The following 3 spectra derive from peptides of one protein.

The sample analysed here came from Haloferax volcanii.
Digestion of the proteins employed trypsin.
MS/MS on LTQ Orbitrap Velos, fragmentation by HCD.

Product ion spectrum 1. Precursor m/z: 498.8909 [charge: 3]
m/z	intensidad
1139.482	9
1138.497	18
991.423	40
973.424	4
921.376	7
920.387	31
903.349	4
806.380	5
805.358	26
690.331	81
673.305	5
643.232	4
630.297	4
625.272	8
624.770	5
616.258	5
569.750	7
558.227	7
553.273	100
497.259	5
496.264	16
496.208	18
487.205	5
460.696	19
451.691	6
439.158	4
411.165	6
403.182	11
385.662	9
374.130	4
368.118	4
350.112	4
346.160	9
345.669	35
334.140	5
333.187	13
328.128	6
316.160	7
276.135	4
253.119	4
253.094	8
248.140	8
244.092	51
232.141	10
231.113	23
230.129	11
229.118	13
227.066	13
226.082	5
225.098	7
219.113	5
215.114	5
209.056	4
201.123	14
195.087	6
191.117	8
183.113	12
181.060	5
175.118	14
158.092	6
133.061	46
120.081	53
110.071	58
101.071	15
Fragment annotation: 101.07 [immonium Q] | 110.07 [immonium H] | 120.08 [immonium F] | 158.09 [y1-NH3] | 175.12 [y1] | 191.12 [int(FA-CO)] | 195.09 [int(HG)] | 201.12 [a2] | 215.11 [y2-NH3] | 219.11 [int(FA)] | 225.10 [int(DH-CO)] | 229.12 [b2] | 232.14 [y2] | 244.09 [int(DQ)] | 248.14 [int(QF-CO)] | 253.09 [int(DH)] | 276.14 [int(QF)] | 316.16 [y3-NH3] | 333.19 [y3] | 334.14 [int(FAD)] | 345.67 [y6++] | 368.12 [int(DDH)] | 403.18 [y7++] | 439.16 [int(ADDH)] | 451.69 [y8-H2O++] | 460.70 [y8++] | 487.21 [y9-H2O++] | 553.27 [y5] | 569.75 [y10++] | 624.77 [y11-H2O++] | 673.31 [y6-NH3] | 690.33 [y6] | 805.36 [y7] | 903.35 [y8-NH3] | 920.39 [y8] | 991.42 [y9] | 1138.50 [y10]
Candidate sequences:
* IDQFADDHGYTGR, probability 99%

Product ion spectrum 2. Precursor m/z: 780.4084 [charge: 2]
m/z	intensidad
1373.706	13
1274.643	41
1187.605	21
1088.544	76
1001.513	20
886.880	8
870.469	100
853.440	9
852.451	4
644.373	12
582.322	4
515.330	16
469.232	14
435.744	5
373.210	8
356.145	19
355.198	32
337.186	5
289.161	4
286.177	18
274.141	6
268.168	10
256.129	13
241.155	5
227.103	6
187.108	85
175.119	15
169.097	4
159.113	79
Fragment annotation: 159.11 [a2] | 169.10 [b2-H2O] | 175.12 [y1] | 187.11 [b2] | 227.10 [int(PE)] | 256.13 [int(SVS-H2O)] | 268.17 [b3-H2O] | 274.14 [int(SVS)] | 286.18 [b3] | 289.16 [y2] | 355.20 [b4-H2O] | 356.15 [int(PEE)] | 373.21 [b4] | 435.74 [y7++] | 469.23 [int(PEEL)] | 515.33 [y4] | 644.37 [y5] | 852.45 [y7-H2O] | 853.44 [y7-NH3] | 870.47 [y7] | 1001.51 [y8] | 1088.54 [y9] | 1187.61 [y10] | 1274.64 [y11] | 1373.71 [y12]
Candidate sequences:
* SVVSVSMPEELLNR, probability 99%

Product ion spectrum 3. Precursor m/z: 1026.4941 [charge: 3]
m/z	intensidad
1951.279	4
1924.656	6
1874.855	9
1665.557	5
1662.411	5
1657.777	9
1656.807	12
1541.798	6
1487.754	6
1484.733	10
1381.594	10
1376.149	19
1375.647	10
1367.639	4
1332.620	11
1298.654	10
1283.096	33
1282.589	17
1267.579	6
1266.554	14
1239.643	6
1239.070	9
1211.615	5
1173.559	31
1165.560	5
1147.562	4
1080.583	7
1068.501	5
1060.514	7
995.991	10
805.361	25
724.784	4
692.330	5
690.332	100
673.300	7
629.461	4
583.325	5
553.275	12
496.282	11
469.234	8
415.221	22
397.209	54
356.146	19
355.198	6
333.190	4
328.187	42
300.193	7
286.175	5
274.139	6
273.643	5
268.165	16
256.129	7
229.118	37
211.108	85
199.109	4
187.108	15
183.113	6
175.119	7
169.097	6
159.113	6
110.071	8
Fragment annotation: 110.07 [immonium H] | 159.11 [int(VS-CO)] | 169.10 [int(VS-H2O)] | 175.12 [y1] | 187.11 [int(VS)] | 211.11 [b2-H2O] | 229.12 [b2] | 256.13 [int(SVS-H2O)] | 268.17 [int(VVS-H2O)] | 274.14 [int(SVS)] | 286.18 [int(VVS)] | 300.19 [a3] | 328.19 [b3] | 333.19 [y3] | 356.15 [int(PEE)] | 397.21 [b4-H2O] | 415.22 [b4] | 496.28 [b5-H2O] | 553.28 [y5] | 673.30 [y6-NH3] | 690.33 [y6] | 805.36 [y7] | 995.99 [y17++] | 1060.51 [y18++] | 1173.56 [y20++] | 1239.07 [y21++] | 1266.55 [y11] | 1282.59 [y22++] | 1283.10 [b23-NH3++] | 1375.65 [y24++] | 1376.15 [y24++ 13C] | 1381.59 [y12]
Candidate sequences:
* [+42.0106]-SVVSVSMPEELLNRIDQFADDHGYTGR, probability 99%

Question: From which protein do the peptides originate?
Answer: Putative nickel-responsive regulator (nikR, A0A558G1C1).

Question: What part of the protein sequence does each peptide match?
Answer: SVVSVSMPEELLNR (2-15), SVVSVSMPEELLNRIDQFADDHGYTGR (2-28), IDQFADDHGYTGR (16-28).

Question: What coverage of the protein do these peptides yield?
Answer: Sequence coverage is 19% (27 of 142 residues).